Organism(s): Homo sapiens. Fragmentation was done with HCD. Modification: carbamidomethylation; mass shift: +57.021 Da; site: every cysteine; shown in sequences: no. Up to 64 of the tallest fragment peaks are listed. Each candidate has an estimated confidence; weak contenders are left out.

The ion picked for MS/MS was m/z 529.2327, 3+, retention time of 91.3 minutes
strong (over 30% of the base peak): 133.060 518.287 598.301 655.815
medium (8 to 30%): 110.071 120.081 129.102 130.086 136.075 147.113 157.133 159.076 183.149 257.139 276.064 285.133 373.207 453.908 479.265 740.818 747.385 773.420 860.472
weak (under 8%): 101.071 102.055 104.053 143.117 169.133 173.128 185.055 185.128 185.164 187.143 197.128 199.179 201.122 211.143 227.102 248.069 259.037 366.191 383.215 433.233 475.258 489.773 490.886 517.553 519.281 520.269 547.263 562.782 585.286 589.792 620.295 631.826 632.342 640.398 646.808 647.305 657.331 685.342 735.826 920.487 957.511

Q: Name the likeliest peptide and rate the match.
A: DCDCGLRSFTRQA, 99%

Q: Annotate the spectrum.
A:
y4+ 475.258
y7++ 433.233
y8++ 489.773
y9++ 518.287
y10++ 598.301
y11++ 655.815
y12++ 735.826
y12+++ 490.886
b2+ 276.064
y10-NH3++ 589.792
y11-H2O++ 646.808
y11-NH3++ 647.305
a2+ 248.069
imm Q 101.071
imm F 120.081